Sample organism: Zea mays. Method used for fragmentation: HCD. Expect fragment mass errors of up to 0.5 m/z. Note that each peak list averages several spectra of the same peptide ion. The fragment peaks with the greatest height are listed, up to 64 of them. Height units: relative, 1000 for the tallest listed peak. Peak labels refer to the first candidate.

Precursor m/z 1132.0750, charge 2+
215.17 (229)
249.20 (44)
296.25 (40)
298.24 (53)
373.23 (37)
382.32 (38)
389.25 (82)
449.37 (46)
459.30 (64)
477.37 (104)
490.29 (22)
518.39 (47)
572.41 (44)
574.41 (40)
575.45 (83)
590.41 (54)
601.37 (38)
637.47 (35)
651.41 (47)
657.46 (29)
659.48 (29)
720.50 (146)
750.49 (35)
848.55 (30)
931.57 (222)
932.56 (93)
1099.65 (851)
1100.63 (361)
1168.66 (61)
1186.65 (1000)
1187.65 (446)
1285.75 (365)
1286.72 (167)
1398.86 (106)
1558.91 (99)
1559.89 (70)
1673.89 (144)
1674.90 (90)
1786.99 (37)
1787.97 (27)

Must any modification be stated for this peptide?
Yes. What should be reported: carbamidomethylation on C7.

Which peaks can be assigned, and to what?
y12+ at 1186.65 | y11+ at 1099.65 | y12+ isotope at 1187.65 | y13+ at 1285.75 | y11+ isotope at 1100.63 | b2+ at 215.17 | y9+ at 931.57 | y13+ isotope at 1286.72 | y16+ at 1673.89 | y14+ at 1398.86 | b4+ at 477.37 | y15+ at 1558.91 | y9+ isotope at 932.56 | y16+ isotope at 1674.90 | y5+ at 575.45 | y15+ isotope at 1559.89 | b4-H2O+ at 459.30 | y12-H2O+ at 1168.66 | b5+ at 590.41 | y4+ at 518.39 | a4+ at 449.37 | b5-H2O+ at 572.41 | b3-H2O+ at 296.25 | y17+ at 1786.99 | b7-NH3+ at 848.55 | y17+ isotope at 1787.97

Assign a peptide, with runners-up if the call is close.
TLVYIDC[Carbamidomethyl]LVSPAPDGSGPVFR
Estimated confidence: firm, 99%